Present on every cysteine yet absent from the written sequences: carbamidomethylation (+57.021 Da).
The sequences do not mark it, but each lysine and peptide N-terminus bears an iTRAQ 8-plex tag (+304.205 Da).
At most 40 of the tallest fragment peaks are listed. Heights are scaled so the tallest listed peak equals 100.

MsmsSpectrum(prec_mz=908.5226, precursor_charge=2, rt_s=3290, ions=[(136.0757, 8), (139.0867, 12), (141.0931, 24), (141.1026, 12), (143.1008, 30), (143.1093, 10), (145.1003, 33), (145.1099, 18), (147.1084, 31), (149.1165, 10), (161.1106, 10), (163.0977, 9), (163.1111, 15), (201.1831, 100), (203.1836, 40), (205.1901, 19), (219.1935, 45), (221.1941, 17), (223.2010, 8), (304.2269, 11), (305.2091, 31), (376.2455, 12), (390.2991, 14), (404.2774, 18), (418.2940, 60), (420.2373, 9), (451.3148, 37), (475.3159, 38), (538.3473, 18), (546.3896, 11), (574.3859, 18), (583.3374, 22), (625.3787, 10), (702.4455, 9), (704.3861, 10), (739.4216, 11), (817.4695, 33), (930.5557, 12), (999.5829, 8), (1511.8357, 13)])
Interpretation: LGVQDLFNSSK
Conf.: 99%
Other contenders: none close
PTMs: only the fixed ones; Molecular formula: C67[13C]14H134N20[15N]2O24; Monoisotopic mass: 1815.0352 Da; Error: -2.5 ppm; Matched intensity: 36%; Bond coverage: 10 of 10; From protein: Leukocyte elastase inhibitor (SERPINB1, P30740); Precursor neutral mass: 1815.031 Da; Order not fixed by the main ion series: none
Fragment ions:
tag ion: 305.2091
a1: 390.2991
b1: 418.2940
y1: 451.3148
b2: 475.3159
y2: 538.3473
a3: 546.3896
b3: 574.3859
y3: 625.3787
b4: 702.4455
y4: 739.4216
b5: 817.4695
b6: 930.5557
y6: 999.5829

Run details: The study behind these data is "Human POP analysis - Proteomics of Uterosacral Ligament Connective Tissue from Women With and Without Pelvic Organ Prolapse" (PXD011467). Species sampled: Homo sapiens. The sample: material: uterosacral ligament connective tissue. Proteins were cut into peptides with trypsin. Which instrument? Q Exactive.